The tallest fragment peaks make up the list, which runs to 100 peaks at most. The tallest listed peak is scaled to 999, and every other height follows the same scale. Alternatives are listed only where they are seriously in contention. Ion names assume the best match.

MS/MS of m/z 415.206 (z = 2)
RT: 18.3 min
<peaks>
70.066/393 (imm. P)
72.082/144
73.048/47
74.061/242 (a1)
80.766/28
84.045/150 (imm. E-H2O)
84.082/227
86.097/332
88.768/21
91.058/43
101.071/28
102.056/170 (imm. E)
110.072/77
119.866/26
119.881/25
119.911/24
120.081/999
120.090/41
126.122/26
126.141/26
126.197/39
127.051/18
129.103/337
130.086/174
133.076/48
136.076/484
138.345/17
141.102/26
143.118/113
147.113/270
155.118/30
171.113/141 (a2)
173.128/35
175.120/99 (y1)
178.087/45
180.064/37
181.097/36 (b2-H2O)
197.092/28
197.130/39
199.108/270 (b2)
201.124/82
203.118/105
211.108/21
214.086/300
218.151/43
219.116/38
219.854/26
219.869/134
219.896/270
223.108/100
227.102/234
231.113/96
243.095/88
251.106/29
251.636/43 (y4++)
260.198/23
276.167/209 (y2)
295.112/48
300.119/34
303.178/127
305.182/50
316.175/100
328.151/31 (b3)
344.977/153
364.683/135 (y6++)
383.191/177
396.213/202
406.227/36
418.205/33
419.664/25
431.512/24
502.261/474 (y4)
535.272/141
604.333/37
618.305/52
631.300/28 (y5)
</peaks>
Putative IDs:
- TPEPETR 0.95
Modified residues: none
Monoisotopic mass: 828.3977 Da
Bond coverage: 5 of 6
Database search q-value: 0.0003
Source protein: Limpet, isoform K (Lmpt, Q7KUQ6)
Location: 1146-1152
Organism: Drosophila melanogaster
Order taken from the database: P4-E5

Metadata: The sample was sourced from Drosophila melanogaster. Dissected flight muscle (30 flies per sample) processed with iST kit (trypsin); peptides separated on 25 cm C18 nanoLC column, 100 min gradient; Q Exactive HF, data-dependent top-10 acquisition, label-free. Sample details: material: flight muscle. The proteins underwent trypsin digestion. The instrument was Q Exactive HF, and the fragmentation method was HCD.